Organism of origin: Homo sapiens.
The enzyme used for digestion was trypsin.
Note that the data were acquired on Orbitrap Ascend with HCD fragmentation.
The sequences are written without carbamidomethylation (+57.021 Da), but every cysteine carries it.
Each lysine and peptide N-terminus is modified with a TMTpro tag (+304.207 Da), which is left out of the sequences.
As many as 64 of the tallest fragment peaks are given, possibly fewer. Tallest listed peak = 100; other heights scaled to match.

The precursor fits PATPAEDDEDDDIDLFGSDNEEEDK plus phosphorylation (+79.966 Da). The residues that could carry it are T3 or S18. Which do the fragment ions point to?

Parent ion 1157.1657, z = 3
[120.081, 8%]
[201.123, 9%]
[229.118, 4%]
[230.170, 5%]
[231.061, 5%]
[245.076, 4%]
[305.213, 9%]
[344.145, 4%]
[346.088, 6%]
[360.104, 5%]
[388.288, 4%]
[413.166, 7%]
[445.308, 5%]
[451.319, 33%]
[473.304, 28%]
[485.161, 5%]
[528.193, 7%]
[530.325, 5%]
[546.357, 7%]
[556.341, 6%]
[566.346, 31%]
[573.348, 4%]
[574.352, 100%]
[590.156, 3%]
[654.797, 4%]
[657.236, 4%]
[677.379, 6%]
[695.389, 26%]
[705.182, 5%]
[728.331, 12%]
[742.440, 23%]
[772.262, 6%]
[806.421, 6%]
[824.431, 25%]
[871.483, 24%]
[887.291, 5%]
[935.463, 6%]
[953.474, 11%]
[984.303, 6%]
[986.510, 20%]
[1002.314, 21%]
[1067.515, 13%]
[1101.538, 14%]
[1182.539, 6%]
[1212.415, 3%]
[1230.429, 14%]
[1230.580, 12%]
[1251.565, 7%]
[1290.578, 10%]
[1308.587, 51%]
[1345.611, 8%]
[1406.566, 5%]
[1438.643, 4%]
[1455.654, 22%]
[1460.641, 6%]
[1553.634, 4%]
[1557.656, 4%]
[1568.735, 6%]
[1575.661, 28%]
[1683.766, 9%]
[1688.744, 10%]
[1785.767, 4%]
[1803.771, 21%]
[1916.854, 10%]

Modified at S18: PATPAEDDEDDDIDLFGS(+79.97)DNEEEDK. b3+ at 574.352, b6+ at 871.483 and b12+ at 1575.661: consistent with S18, not with T3.

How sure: very strong
Identified fragments:
Imm-F	120.081
DI-CO internal	201.123
DI internal	229.118
DD internal	231.061
ED internal	245.076
whole tag	305.213
DDI internal	344.145
DDD internal	346.088
EDD internal	360.104
PAED internal	413.166
a2+	445.308
y1+	451.319
b2+	473.304
PAEDD internal	528.193
a3+	546.357
b3-H2O+	556.341
y2+	566.346
b3+	574.352
y9-H3PO4++	654.797
PAEDDE internal	657.236
y3-H2O+	677.379
y3+	695.389
y10-H3PO4++	728.331
b5+	742.440
y4-H2O+	806.421
y4+	824.431
b6+	871.483
y5-H2O+	935.463
y5+	953.474
b7+	986.510
y6+	1067.515
b8+	1101.538
y7+	1182.539
b9+	1230.580
y8-H3PO4+	1251.565
y9-H3PO4+	1308.587
b10+	1345.611
y9+	1406.566
y10-H3PO4+	1455.654
b11+	1460.641
y10+	1553.634
b12-H2O+	1557.656
y11-H3PO4+	1568.735
b12+	1575.661
y12-H3PO4+	1683.766
b13+	1688.744
b14-H2O+	1785.767
b14+	1803.771
b15+	1916.854